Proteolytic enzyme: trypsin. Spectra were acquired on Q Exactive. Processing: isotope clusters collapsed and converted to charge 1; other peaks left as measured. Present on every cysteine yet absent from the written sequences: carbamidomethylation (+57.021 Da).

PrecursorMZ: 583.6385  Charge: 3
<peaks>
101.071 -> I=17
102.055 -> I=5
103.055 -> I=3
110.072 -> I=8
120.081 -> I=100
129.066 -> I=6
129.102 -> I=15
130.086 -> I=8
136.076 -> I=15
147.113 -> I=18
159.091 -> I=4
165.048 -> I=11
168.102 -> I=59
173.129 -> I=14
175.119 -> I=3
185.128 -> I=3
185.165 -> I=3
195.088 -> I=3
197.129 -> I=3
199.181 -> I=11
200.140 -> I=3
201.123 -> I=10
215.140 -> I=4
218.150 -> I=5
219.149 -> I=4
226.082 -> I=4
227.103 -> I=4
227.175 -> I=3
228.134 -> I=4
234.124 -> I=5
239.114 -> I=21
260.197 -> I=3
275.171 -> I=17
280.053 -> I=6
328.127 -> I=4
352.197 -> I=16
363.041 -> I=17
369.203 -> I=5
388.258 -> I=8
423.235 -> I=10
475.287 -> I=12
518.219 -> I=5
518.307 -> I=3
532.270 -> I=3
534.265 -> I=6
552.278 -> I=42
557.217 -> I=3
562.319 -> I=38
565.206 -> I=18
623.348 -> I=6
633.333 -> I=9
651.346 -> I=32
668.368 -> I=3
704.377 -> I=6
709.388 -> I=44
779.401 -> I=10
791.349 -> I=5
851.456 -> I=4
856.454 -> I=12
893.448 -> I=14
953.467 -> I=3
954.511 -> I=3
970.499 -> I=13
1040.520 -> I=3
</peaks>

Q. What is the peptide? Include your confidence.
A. THLAEVQNFFSSLGAK - secure

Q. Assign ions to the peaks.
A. 101.071 = Imm-Q | 102.055 = Imm-E | 110.072 = Imm-H | 120.081 = Imm-F | 129.066 = int. GA | 129.102 = y1-18 | 130.086 = y1-17 | 147.113 = y1 | 185.128 = int. LA | 200.140 = y2-18 | 201.123 = y2-17 | 218.150 = y2 | 228.134 = int. VQ | 239.114 = b2 | 275.171 = y3 | 352.197 = b3 | 388.258 = y4 | 423.235 = b4 | 475.287 = y5 | 534.265 = b5-18 | 552.278 = b5 | 562.319 = y6 | 623.348 = a6 | 633.333 = b6-18 | 651.346 = b6 | 709.388 = y7 | 779.401 = b7 | 856.454 = y8 | 893.448 = b8 | 953.467 = y9-17 | 970.499 = y9 | 1040.520 = b9

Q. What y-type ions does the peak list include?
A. y1, y2, y3, y4, y5, y6, y7, y8 and y9.